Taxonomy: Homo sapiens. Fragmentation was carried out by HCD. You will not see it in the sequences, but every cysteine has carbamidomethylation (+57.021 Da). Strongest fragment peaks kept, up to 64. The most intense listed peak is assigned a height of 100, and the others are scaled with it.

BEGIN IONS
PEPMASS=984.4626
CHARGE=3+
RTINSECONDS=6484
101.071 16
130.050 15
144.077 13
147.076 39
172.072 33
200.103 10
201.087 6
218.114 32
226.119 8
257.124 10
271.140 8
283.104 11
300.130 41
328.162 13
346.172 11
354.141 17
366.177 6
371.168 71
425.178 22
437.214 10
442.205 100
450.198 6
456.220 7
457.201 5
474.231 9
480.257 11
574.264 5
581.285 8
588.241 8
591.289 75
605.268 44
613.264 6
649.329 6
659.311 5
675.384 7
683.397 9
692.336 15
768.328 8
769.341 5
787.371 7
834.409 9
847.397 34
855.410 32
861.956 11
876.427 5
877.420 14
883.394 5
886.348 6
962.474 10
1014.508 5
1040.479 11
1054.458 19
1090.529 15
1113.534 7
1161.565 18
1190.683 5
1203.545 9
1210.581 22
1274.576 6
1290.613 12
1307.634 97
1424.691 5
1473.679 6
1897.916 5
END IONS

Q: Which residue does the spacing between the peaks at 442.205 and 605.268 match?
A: The separation is 163.063, consistent with tyrosine (Y) at residue mass 163.063.

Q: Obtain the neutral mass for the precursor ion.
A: The value is 2950.366 Da, the product of (m/z − 1.00728) and 3.

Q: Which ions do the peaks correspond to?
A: 101.071 (Q immonium); 130.050 (y1-17); 144.077 (a1); 147.076 (y1); 172.072 (b1); 200.103 (y2-18); 201.087 (y2-17); 218.114 (y2); 226.119 (int(PQ)); 257.124 (int(QQ)); 271.140 (int(QAA)); 283.104 (b2-17); 300.130 (b2); 328.162 (y3-18); 346.172 (y3); 354.141 (b3-17); 366.177 (int(PGPGG)); 371.168 (b3); 425.178 (b4-17); 437.214 (int(PGGPQ)); 442.205 (b4); 450.198 (int(YGQT)); 456.220 (y4-18); 457.201 (y4-17); 474.231 (y4); 588.241 (b5-17); 605.268 (b5); 649.329 (int(PPPTQQ)); 659.311 (y6); 768.328 (b6); 787.371 (y7); 1054.458 (b9); 1113.534 (y10); 1210.581 (y11); 1290.613 (y12-17); 1307.634 (y12); 1897.916 (y19)

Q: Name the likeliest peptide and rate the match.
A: (carb)-QQAAYYGQTPGPGGPQPPPTQQGQQQAQ [0.99]